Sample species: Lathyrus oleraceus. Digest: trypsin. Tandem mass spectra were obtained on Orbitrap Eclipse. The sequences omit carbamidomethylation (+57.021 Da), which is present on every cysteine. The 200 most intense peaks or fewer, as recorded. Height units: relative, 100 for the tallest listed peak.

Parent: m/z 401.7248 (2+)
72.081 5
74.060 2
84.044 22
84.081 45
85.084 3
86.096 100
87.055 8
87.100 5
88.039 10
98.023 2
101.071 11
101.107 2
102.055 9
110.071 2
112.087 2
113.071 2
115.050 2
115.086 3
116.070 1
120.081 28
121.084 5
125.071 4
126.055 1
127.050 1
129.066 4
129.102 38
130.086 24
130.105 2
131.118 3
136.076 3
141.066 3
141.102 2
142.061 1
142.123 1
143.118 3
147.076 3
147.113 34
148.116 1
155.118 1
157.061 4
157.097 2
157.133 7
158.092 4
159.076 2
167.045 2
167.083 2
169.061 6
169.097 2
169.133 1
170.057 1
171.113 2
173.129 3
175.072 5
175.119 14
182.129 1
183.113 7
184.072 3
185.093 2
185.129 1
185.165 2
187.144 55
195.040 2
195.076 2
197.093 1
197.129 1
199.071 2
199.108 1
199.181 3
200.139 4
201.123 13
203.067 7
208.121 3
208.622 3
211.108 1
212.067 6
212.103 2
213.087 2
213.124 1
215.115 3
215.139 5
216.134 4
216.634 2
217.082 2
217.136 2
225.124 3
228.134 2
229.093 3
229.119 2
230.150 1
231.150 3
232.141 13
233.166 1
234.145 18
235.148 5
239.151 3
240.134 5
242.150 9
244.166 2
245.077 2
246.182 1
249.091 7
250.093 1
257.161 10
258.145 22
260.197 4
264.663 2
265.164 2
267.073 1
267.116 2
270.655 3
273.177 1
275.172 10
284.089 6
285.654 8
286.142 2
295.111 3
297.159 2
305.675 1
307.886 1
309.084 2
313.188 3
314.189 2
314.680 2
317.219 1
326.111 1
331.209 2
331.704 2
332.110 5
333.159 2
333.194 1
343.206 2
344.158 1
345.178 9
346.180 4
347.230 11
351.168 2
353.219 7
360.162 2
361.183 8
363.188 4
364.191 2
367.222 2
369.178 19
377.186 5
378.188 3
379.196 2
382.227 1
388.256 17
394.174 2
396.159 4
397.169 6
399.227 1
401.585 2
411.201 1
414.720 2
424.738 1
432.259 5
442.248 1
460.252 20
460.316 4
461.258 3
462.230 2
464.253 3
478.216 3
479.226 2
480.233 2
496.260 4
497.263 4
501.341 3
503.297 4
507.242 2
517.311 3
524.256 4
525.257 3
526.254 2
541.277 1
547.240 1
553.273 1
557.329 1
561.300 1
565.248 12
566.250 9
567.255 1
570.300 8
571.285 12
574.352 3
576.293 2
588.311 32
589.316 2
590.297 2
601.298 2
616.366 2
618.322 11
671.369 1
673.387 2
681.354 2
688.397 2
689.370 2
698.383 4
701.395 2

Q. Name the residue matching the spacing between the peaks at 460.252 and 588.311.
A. The match is glutamine (Q): gap 128.059, residue mass 128.059.

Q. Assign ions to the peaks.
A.
ion	m/z
y1 +R	175.119
y2 +G	232.141
y3 +E	361.183
y4 +V	460.252
y5 +Q	588.311
y6 +L	701.395
b2 +TL	215.139
y1-NH3	158.092
y2-NH3	215.115
y3-NH3	344.158
y5-H2O	570.300
y5-NH3	571.285
y5-H2O(2+)	285.654
b2-H2O	197.129
a1	74.060
a2	187.144
internal VEG	286.142
imm. V	72.081
imm. E-H2O	84.044
imm. L/I	86.096
imm. Q	101.071
imm. E	102.055
imm. R-NH3	112.087
imm. L/I 13C	87.100
y4 13C	461.258
y5 13C	589.316

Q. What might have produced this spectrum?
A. TLQVEGR, 98%

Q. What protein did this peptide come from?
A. Ras- protein RABA2a (KIW84_015913, A0A9D5BS48, Pisum sativum), residues 53 to 59.

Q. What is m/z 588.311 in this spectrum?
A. At m/z 588.311 the ion is y5, which denotes the last 5 residues (QVEGR), charge 1+.

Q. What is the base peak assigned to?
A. The peak at m/z 86.096 is the ion imm. L/I, which here means the immonium ion of leucine or isoleucine.

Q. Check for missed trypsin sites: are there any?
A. There are none.